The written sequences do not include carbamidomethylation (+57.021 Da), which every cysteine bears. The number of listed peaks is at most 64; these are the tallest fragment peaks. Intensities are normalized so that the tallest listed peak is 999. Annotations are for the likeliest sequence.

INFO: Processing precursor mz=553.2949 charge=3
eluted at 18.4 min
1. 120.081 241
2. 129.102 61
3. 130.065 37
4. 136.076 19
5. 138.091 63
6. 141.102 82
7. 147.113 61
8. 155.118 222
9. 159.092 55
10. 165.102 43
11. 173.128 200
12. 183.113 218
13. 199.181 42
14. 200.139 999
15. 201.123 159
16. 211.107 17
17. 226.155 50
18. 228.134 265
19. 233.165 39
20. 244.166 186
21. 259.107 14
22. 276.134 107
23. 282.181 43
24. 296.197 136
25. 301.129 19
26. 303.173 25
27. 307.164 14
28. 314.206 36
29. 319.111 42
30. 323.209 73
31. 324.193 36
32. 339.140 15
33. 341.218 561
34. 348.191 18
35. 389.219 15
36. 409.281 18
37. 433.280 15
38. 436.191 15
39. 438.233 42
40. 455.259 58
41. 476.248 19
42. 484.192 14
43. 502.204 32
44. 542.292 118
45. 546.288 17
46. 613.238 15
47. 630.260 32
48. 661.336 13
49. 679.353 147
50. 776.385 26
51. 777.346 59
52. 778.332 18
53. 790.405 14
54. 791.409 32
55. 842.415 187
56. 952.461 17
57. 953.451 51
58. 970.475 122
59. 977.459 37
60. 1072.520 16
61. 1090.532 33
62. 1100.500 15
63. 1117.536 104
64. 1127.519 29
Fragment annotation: 147.11 is y1 +K, 244.17 is y2 +P, 455.26 is y4 +NP, 542.29 is y5 +S, 679.35 is y6 +H, 842.42 is y7 +Y, 970.48 is y8 +Q, 1117.54 is y9 +F, 228.13 is b2 +NL, 341.22 is b3 +L, 129.10 is y1-H2O, 226.16 is y2-H2O, 438.23 is y4-NH3, 661.34 is y6-H2O, 952.46 is y8-H2O, 953.45 is y8-NH3, 211.11 is b2-NH3, 323.21 is b3-H2O, 324.19 is b3-NH3, 200.14 is a2, 173.13 is int LS-CO, 183.11 is int LS-H2O, 201.12 is int LS, 276.13 is int FQ, 296.20 is int LLS-H2O, 301.13 is int YH, 314.21 is int LLS, 339.14 is int HSN, 348.19 is int SLF, 389.22 is int LFQ, 436.19 is int HSNP, 476.25 is int SLFQ, 502.20 is int YHSN, 120.08 is imm(F), 136.08 is imm(Y)
Call: NLLSLFQYHSNPPK, probability 99%
Modified residues: none; Elemental formula: C77H116N20O21; Theoretical neutral mass: 1656.8624 Da; Matched intensity: 80%; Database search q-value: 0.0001; Order not fixed by the main ion series: N1-L2, S4-L5, N11-P12

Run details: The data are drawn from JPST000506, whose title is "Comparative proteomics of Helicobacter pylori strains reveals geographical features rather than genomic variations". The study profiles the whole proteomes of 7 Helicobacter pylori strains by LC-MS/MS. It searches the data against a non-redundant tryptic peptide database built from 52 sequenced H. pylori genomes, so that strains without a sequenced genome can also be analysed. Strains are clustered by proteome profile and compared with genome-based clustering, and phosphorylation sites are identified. The sample: organism: Helicobacter pylori. The enzyme used for digestion was trypsin.